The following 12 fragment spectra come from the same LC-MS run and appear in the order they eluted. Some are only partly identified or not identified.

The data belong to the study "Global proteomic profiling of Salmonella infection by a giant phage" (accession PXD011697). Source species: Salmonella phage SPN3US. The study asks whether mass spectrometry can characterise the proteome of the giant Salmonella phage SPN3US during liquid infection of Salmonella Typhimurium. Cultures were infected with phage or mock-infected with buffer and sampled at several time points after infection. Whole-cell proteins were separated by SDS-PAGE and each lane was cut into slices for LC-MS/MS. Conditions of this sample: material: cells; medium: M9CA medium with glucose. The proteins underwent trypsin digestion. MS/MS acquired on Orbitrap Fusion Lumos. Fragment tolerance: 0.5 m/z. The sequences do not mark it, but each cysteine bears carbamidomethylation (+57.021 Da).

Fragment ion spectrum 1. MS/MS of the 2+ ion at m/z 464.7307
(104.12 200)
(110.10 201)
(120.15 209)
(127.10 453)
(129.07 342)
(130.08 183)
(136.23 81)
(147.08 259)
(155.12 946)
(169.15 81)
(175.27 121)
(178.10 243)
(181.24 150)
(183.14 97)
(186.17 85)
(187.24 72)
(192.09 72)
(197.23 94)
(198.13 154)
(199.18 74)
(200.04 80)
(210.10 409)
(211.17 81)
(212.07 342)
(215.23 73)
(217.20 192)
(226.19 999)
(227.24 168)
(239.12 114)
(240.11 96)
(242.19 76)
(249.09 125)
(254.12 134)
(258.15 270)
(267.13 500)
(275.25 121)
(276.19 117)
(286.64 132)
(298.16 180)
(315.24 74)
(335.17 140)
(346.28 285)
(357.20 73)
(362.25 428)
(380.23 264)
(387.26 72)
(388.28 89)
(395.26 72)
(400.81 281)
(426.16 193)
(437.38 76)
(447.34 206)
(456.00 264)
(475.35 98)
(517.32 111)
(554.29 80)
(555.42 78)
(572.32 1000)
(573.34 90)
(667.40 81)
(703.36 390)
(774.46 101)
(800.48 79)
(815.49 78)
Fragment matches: y1 at 147.08; y2 at 275.25; y3 at 346.28; y4 at 475.35; y5 at 572.32; y5(2+) at 286.64; y6 at 703.36; y7 at 774.46; b2 at 155.12; b3 at 226.19; b4 at 357.20; y1-H2O at 129.07; y2-NH3 at 258.15; y5-H2O at 554.29; a2 at 127.10; a3 at 198.13; precursor-H2O(2+) at 456.00; imm. M at 104.12; y5 M+1 at 573.34
Putative peptide: (+26)-AGAMPEAQK - 0.85

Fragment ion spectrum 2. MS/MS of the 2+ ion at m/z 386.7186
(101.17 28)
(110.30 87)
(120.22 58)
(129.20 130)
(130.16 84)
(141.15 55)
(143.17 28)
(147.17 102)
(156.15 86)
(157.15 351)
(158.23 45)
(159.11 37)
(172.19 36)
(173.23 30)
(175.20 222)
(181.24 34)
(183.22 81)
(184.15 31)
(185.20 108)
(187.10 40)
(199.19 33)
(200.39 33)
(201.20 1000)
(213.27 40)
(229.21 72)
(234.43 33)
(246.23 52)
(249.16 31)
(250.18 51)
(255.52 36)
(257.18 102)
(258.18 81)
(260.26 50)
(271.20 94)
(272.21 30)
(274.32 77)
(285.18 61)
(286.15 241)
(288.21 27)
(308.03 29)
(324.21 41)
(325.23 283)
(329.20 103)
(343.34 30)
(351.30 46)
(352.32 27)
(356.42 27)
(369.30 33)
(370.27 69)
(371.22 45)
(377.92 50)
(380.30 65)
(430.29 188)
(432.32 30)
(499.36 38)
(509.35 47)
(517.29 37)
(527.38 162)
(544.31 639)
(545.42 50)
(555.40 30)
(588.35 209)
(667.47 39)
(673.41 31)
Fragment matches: y1 at 175.20; y2 at 274.32; y4 at 430.29; y5 at 544.31; y6(2+) at 329.20; b2 at 229.21; b3 at 343.34; b5 at 499.36; y1-H2O at 157.15; y2-NH3 at 257.18; y5-NH3 at 527.38; b3-H2O at 325.23; a2 at 201.20; y5 M+1 at 545.42
Putative peptide: DINGVVR - 0.75

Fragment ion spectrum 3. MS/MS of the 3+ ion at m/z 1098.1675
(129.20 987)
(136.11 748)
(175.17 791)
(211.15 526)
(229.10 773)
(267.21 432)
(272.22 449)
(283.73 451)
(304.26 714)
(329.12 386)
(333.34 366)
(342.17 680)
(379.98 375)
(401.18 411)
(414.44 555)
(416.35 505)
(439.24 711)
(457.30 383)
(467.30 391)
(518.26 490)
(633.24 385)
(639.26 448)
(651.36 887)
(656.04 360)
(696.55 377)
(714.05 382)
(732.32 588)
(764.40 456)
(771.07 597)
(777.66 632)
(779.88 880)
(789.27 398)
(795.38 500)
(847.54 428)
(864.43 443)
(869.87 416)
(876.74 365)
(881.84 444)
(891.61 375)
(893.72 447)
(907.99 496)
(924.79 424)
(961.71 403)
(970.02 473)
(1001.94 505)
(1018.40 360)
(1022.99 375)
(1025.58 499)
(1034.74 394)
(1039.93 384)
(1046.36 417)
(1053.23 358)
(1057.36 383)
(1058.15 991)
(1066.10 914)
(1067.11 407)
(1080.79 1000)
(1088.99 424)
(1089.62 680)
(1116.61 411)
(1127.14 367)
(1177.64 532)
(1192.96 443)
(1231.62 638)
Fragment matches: y1 at 175.17; y2 at 304.26; y5 at 651.36; y6 at 764.40; y9 at 1116.61; y10 at 1231.62; b7 at 795.38; b11 at 1177.64; imm. Y at 136.11
Putative peptide: EQVGDEHIGVIPEDSYYKDQSHLSMEER selected as M+2 - 0.55

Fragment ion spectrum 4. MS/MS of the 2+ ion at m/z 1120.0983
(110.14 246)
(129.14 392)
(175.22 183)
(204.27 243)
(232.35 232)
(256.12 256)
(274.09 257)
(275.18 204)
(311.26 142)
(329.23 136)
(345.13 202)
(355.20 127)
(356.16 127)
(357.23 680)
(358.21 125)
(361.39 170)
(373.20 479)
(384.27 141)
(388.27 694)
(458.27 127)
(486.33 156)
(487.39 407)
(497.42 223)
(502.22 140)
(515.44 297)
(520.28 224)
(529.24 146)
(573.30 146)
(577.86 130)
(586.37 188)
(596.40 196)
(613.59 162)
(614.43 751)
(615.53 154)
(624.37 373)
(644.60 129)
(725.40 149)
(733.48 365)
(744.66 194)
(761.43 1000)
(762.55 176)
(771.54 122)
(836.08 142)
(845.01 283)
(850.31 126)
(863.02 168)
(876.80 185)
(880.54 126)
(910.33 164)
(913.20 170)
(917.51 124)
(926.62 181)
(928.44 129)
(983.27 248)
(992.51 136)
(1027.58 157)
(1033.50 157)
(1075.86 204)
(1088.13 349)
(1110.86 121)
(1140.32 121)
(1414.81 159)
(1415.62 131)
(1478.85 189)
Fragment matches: y2 at 204.27; y3 at 275.18; y4 at 388.27; y5 at 487.39; y6 at 624.37; y7 at 771.54; y15 at 1478.85; y17(2+) at 863.02; b3 at 357.23; b5 at 515.44; b6 at 614.43; b7 at 761.43; b18(2+) at 926.62; b19(2+) at 983.27; y1-H2O at 129.14; b6-H2O at 596.40; b9-NH3 at 928.44; a3 at 329.23; a6 at 586.37; a7 at 733.48; a9 at 917.51; imm. H at 110.14; b3 M+1 at 358.21; b6 M+1 at 615.53; b7 M+1 at 762.55
Putative peptide: KLN(deam)SAVFPSAQGGPLM(ox)HVIAGK - 0.95

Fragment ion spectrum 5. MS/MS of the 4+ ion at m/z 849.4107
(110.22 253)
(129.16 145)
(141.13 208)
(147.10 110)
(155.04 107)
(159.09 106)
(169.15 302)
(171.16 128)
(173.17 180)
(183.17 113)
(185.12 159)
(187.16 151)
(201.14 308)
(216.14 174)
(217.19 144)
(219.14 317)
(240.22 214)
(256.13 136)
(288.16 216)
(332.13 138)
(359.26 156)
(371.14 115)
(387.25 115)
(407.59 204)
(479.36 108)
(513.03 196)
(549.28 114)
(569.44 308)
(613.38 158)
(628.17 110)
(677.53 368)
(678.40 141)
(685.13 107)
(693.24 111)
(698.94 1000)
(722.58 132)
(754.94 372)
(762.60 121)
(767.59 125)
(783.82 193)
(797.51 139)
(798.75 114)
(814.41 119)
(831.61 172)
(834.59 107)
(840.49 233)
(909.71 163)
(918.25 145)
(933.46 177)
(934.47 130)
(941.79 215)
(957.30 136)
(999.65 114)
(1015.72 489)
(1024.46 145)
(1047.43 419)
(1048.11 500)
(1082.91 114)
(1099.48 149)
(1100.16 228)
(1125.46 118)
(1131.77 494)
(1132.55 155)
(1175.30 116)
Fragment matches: y1 at 147.10; y6 at 677.53; y7 at 814.41; y9 at 1024.46; y9(2+) at 513.03; y10(2+) at 569.44; y16(2+) at 941.79; y18(2+) at 1047.43; y18(3+) at 698.94; y19(3+) at 722.58; y20(2+) at 1131.77; y20(3+) at 754.94; y21(2+) at 1175.30; y30(3+) at 1099.48; b2 at 201.14; b4 at 387.25; b9 at 933.46; y1-H2O at 129.16; b2-H2O at 183.17; a2 at 173.17; a4 at 359.26; imm. H at 110.22; y6 M+1 at 678.40; b9 M+1 at 934.47
Putative peptide: VTGETNTDDLSPAPDAW(diox)SRPDIPLHAQAM(ox)LK - 0.80

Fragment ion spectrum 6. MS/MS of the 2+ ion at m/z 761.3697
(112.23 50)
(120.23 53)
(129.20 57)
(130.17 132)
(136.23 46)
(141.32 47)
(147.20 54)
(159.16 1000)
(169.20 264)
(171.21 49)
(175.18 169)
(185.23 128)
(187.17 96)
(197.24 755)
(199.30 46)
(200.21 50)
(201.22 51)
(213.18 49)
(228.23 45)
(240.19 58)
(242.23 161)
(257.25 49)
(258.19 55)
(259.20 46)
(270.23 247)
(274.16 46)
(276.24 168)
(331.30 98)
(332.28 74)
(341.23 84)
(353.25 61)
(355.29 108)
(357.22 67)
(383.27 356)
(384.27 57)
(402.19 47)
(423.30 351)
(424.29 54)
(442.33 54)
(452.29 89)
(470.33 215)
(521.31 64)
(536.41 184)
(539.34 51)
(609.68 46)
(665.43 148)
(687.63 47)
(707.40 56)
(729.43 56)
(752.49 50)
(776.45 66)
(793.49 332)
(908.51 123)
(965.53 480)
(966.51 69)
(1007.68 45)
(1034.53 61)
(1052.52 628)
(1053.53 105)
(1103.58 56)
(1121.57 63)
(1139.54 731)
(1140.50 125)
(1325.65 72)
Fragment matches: y1 at 175.18; y2 at 276.24; y3 at 423.30; y4 at 536.41; y5 at 665.43; y6 at 793.49; y7 at 908.51; y8 at 965.53; y9 at 1052.52; y10 at 1139.54; y11 at 1325.65; b2 at 197.24; b3 at 383.27; b4 at 470.33; b7 at 729.43; y2-H2O at 258.19; y6-NH3 at 776.45; y9-H2O at 1034.53; y10-H2O at 1121.57; b4-H2O at 452.29; b5-H2O at 539.34; a1 at 112.23; a2 at 169.20; a3 at 355.29; a4 at 442.33; precursor-H2O(2+) at 752.49; imm. F at 120.23; imm. W at 159.16; b3 M+1 at 384.27; y3 M+1 at 424.29; y8 M+1 at 966.51; y9 M+1 at 1053.53; y10 M+1 at 1140.50
Putative peptide: (+26)-LGWSSGDQEIFTR - 0.90

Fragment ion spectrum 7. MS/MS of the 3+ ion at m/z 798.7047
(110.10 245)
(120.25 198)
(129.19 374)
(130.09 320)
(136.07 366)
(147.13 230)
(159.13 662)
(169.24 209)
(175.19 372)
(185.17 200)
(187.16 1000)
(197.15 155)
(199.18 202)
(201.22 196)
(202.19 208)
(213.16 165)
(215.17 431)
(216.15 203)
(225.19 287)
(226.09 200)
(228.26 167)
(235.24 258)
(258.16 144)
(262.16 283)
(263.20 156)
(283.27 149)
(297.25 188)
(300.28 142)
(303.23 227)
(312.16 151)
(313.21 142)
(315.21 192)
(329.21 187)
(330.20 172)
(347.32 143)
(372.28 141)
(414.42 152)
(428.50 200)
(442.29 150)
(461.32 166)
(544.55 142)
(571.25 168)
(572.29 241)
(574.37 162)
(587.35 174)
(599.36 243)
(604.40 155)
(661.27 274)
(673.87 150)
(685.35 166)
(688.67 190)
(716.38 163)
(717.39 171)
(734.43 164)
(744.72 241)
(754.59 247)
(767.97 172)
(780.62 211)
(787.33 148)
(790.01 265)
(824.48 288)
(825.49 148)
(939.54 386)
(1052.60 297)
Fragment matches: no assignments
Putative peptide: unassigned

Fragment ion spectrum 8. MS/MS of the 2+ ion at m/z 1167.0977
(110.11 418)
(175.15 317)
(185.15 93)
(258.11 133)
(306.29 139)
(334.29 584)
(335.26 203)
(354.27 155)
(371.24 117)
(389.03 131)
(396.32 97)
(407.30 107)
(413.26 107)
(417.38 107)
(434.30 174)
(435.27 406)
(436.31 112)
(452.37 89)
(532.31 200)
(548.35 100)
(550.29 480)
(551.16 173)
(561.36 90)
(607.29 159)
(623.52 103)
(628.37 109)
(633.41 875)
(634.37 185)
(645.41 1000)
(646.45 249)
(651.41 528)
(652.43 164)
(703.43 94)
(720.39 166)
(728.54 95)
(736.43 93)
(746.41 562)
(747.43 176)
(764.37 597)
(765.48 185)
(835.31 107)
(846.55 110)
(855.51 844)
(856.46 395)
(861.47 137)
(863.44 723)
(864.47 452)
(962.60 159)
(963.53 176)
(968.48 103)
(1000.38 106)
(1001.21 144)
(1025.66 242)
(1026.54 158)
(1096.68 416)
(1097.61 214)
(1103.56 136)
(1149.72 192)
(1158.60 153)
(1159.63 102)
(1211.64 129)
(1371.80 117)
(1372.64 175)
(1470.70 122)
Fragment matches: y1 at 175.15; y4 at 434.30; y5 at 548.35; y6 at 645.41; y8 at 855.51; y9 at 968.48; y10 at 1025.66; y11 at 1096.68; y12 at 1211.64; y13 at 1371.80; y14 at 1470.70; b3 at 334.29; b4 at 435.27; b5 at 550.29; b6 at 651.41; b7 at 764.37; b8 at 863.44; b9 at 962.60; y6-NH3 at 628.37; b5-H2O at 532.31; b6-H2O at 633.41; b7-H2O at 746.41; a3 at 306.29; a4 at 407.30; a7 at 736.43; b4-H2O or y4-NH3 at 417.38; imm. H at 110.11; b4 M+1 at 436.31; b5 M+1 at 551.16; b6-H2O M+1 at 634.37; y6 M+1 at 646.45; b6 M+1 at 652.43; b7-H2O M+1 at 747.43; b7 M+1 at 765.48; y8 M+1 at 856.46; b8 M+1 at 864.47; y10 M+1 at 1026.54
Putative peptide: (+26)-LGHTDTLVVCDAGLPIPNSTAR - 0.90

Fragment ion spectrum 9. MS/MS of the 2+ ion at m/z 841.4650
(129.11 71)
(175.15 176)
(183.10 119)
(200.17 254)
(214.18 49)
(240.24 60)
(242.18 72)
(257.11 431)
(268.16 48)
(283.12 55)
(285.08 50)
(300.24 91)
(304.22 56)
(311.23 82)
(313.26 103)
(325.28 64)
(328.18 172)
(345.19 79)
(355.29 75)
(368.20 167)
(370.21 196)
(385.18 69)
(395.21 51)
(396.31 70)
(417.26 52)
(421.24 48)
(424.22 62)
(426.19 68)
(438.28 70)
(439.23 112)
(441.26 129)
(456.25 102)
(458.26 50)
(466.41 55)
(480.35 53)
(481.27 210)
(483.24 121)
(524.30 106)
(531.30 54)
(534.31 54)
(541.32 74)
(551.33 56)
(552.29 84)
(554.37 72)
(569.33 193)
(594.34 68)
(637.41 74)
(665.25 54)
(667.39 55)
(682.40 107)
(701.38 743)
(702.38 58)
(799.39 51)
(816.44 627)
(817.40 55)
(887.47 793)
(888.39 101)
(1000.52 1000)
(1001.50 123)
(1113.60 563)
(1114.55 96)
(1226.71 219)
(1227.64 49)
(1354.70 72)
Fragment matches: y1 at 175.15; y2 at 304.22; y3 at 417.26; y4 at 531.30; y6 at 701.38; y7 at 816.44; y8 at 887.47; y9 at 1000.52; y10 at 1113.60; y11 at 1226.71; y12 at 1354.70; b2 at 200.17; b3 at 257.11; b4 at 328.18; b5 at 456.25; b6 at 569.33; b7 at 682.40; y7-NH3 at 799.39; b2-NH3 at 183.10; b3-NH3 at 240.24; b4-NH3 at 311.23; b5-H2O at 438.28; b5-NH3 at 439.23; b6-H2O at 551.33; b6-NH3 at 552.29; b7-NH3 at 665.25; a4 at 300.24; a6 at 541.32; y6 M+1 at 702.38; y7 M+1 at 817.40; y8 M+1 at 888.39; y9 M+1 at 1001.50; y10 M+1 at 1114.55; y11 M+1 at 1227.64
Putative peptide: AQGAQLILAN(deam)GLNLER - 0.98

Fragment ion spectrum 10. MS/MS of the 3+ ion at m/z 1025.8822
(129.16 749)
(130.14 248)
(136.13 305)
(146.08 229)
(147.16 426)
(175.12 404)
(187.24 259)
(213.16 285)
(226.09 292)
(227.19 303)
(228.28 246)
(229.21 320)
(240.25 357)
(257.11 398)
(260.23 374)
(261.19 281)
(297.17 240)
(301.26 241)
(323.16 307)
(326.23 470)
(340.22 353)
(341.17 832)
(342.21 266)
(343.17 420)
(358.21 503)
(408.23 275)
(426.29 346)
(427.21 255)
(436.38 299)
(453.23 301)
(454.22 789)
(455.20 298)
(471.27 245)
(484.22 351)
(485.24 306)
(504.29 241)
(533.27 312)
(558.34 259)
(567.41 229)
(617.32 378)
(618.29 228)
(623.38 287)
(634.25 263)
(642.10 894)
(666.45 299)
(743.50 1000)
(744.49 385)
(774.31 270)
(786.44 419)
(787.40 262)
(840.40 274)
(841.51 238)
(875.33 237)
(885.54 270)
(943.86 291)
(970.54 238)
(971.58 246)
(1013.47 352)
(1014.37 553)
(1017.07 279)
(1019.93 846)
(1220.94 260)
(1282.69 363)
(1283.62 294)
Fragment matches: y1 at 147.16; y2 at 260.23; y5 at 533.27; y7 at 743.50; y15(2+) at 774.31; y23(2+) at 1220.94; b2 at 257.11; b3 at 358.21; b4 at 471.27; b5 at 634.25; b17(2+) at 943.86; y1-H2O at 129.16; b3-H2O at 340.22; b3-NH3 at 341.17; b4-H2O at 453.23; b4-NH3 at 454.22; b5-NH3 at 617.32; b11-NH3 at 1282.69; a2 at 229.21; imm. Y at 136.13; b4-NH3 M+1 at 455.20; y7 M+1 at 744.49; b11-NH3 M+1 at 1283.62
Putative peptide: QQTIYPDKLIVIDSGSKDETVPLASDLK selected as M+2 - 0.90

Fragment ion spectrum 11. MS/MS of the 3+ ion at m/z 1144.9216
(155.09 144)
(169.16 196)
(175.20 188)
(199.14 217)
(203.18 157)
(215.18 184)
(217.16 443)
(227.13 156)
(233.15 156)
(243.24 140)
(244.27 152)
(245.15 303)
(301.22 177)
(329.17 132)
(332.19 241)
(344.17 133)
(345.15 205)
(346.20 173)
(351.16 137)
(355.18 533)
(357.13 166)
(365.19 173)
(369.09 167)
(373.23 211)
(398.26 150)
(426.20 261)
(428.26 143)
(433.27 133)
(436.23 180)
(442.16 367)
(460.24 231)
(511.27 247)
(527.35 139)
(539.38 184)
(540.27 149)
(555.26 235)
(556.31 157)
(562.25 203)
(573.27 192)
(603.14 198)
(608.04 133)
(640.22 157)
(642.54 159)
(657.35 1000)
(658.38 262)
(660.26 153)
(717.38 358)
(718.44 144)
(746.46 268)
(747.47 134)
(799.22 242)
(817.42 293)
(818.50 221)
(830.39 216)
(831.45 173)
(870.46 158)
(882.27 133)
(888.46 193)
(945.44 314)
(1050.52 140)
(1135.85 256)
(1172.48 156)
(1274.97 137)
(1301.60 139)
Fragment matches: no assignments
Putative peptide: no peptide assigned

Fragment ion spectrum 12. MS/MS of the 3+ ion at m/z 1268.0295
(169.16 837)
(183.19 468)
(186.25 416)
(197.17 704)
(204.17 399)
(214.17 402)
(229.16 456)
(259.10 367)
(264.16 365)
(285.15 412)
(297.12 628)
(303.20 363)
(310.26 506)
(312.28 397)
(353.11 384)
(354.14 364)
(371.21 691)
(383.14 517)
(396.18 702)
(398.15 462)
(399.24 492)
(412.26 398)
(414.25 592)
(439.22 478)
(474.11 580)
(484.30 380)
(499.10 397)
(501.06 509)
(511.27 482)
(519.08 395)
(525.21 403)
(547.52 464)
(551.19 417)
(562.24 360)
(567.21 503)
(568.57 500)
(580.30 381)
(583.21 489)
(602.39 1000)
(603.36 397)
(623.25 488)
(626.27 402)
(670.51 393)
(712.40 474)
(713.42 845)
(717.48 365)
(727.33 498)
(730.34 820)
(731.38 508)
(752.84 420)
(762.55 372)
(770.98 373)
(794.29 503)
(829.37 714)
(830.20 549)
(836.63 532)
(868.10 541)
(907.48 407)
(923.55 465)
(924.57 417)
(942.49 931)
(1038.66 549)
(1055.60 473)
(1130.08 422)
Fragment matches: y2 at 204.17; y3 at 303.20; y5 at 474.11; y7 at 602.39; y8 at 730.34; y9 at 829.37; y10 at 942.49; y11 at 1055.60; b4 at 414.25; b5 at 511.27; b8 at 836.63; b9 at 923.55; b10 at 1038.66; y4-H2O at 399.24; b2 or y2-H2O at 186.25; y7 M+1 at 603.36; y8 M+1 at 731.38
Putative peptide: GKIDPILVSDPAQVATM(ox)LAPVLTGNDLILVQGAGNVGK selected as M+1 - 0.70; alternatively GKIDPILVSDPAQVATM(ox)LAPVLTGN(deam)DLILVQGAGNVGK - 0.15